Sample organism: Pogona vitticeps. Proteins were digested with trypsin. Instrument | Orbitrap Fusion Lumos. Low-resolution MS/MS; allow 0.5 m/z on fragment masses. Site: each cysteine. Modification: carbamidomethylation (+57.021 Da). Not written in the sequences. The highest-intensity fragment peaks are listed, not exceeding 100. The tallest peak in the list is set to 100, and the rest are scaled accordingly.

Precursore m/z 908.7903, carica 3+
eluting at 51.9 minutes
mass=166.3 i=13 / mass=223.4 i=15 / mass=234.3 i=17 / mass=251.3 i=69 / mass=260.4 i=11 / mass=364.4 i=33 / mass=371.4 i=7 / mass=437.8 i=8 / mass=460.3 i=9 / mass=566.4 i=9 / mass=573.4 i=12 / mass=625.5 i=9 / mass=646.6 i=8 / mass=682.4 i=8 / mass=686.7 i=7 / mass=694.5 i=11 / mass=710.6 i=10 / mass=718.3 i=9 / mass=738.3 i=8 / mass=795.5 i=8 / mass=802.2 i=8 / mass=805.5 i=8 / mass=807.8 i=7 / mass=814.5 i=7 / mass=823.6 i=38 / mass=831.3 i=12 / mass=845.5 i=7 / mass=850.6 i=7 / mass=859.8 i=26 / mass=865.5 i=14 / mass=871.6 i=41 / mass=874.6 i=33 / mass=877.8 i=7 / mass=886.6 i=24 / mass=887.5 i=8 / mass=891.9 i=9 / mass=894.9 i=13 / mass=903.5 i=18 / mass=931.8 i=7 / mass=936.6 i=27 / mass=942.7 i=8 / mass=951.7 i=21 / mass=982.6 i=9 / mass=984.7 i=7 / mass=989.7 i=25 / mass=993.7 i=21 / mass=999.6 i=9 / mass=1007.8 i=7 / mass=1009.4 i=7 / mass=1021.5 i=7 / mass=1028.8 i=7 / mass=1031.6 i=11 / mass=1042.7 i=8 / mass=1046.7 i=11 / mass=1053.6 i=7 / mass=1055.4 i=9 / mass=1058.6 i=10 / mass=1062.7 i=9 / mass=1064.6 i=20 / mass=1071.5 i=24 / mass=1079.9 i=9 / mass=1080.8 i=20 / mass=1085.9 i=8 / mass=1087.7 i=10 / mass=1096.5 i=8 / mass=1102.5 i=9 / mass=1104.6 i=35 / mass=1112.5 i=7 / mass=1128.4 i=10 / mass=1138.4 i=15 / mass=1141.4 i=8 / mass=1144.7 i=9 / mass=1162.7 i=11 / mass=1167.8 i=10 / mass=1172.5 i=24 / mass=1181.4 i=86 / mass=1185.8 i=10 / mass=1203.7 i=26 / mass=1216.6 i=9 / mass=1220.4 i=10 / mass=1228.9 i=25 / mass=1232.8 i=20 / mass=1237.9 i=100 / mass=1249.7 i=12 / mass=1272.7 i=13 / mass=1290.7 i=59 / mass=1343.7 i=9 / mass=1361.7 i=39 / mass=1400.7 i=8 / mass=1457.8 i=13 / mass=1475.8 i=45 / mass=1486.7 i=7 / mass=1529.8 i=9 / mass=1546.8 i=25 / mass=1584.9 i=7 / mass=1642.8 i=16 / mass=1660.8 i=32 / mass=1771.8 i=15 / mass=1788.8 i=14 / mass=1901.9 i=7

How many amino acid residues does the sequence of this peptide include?
24 residues long.

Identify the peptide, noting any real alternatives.
IHISDQELQNANASVDDSRLEELK
Match probability: 99%
Also possible: -

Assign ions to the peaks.
b2 (251.3); y2 (260.4); b3 (364.4); y3-H2O (371.4); y7^2+ (437.8); b5 (566.4); b11^2+ (625.5); b12^2+ (682.4); b6 (694.5); b13^2+ (718.3); y13^2+ (738.3); a7 (795.5); b15-H2O^2+ (802.2); b7-H2O (805.5); b7 (823.6); y15^2+ (831.3); y7 (874.6); y16^2+ (894.9); b8 (936.6); y17-H2O^2+ (942.7); y17^2+ (951.7); y8 (989.7); b9-H2O (1046.7); b9 (1064.6); y9-NH3 (1087.7); y9 (1104.6); y21^2+ (1181.4); y10-H2O (1185.8); y10 (1203.7); y22-H2O^2+ (1228.9); y22^2+ (1237.9); b11 (1249.7); y11-H2O (1272.7); y11 (1290.7); y12 (1361.7); y13-H2O (1457.8); y13 (1475.8); y14 (1546.8); y15 (1660.8); y16 (1788.8); y17 (1901.9)